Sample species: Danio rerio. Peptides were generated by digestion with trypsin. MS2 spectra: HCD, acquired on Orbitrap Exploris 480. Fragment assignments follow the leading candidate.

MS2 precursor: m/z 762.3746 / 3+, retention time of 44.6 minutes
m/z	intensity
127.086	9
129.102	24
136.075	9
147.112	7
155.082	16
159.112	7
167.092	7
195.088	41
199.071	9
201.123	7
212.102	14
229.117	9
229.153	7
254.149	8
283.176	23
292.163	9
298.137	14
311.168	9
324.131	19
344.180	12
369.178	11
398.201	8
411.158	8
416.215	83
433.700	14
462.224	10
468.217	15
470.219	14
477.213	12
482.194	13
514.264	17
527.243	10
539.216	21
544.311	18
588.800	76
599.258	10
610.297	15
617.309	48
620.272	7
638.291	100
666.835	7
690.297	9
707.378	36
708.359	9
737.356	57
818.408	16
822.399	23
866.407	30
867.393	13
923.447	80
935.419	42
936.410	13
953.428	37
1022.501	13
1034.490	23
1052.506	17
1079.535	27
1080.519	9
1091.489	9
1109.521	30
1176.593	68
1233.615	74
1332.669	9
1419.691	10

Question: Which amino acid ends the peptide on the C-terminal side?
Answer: Lysine (K)

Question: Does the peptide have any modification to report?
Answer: None to report.

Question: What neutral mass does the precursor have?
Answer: 2284.102 Da = 3 × (m/z − 1.00728).

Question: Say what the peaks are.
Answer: y1 +K (147.112), y4 +PGD (416.215), y5 +K (544.311), y6 +Y (707.378), y7 +D (822.399), y8 +T (923.447), y8 2+ (462.224), y9 +V (1022.501), y10 +G (1079.535), y11 +P (1176.593), y11 2+ (588.800), y12 +G (1233.615), y12 2+ (617.309), y13 +V (1332.669), y13 2+ (666.835), y14 +S (1419.691), b2 +GH (195.088), b3 +E (324.131), b4 +S (411.158), b5 +A (482.194), b6 +G (539.216), b7 +V (638.291), b8 +V (737.356), b8 2+ (369.178), b9 +E (866.407), b9 2+ (433.700), b10 +S (953.428), b10 2+ (477.213), b11 +V (1052.506), b12 +G (1109.521), y1-H2O (129.102), y4-H2O (398.201), b7-H2O (620.272), b10-H2O (935.419), b10-H2O 2+ (468.217), b11-H2O (1034.490), a2 (167.092), a7 (610.297), GP-CO internal (127.086), GP internal (155.082), VT internal (201.123), GPG internal (212.102), VE internal (229.117), VGP internal (254.149), KPG internal (283.176), YK internal (292.163), VGPG internal (311.168), immonium Y (136.075)

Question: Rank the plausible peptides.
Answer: GHESAGVVESVGPGVTDYKPGDK
Confidence in the match: 0.99

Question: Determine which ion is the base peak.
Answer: The signal at m/z 638.291 is annotated b7: the first 7 residues (GHESAGV), charge 1+.

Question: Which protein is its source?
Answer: Alcohol dehydrogenase 8a (adh8a, Q6P0S5), residues 67 to 89.

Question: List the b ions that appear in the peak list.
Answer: b2, b3, b4, b5, b6, b7, b8, b9, b10, b11 and b12.